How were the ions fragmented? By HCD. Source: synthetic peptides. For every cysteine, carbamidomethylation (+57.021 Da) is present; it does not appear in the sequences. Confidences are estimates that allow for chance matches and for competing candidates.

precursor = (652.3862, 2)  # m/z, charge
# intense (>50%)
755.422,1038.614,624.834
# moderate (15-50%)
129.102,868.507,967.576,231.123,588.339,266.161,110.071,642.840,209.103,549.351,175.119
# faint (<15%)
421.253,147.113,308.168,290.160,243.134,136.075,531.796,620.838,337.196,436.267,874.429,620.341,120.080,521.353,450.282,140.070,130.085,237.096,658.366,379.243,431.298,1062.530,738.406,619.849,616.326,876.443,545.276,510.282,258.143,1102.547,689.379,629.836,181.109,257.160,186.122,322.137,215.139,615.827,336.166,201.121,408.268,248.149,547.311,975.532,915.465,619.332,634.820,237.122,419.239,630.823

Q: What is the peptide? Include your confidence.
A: KHAVLPPIICR, confident

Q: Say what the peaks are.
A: 110.071 [imm H], 175.119 [y(1)], 181.109 [int. HA-CO], 209.103 [int. HA], 248.149 [b(2)-H2O], 266.161 [b(2)], 337.196 [b(3)], 408.268 [a(4)], 419.239 [b(4)-NH3], 421.253 [int. HAVL], 436.267 [b(4)], 521.353 [a(5)], 549.351 [b(5)], 588.339 [y(10)^2], 658.366 [y(5)], 755.422 [y(6)], 868.507 [y(7)], 967.576 [y(8)], 1038.614 [y(9)]

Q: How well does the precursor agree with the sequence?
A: Against the calculated m/z of 652.3870, the error is -1.2 ppm.

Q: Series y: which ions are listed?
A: y1, y5, y6, y7, y8, y9 and y10.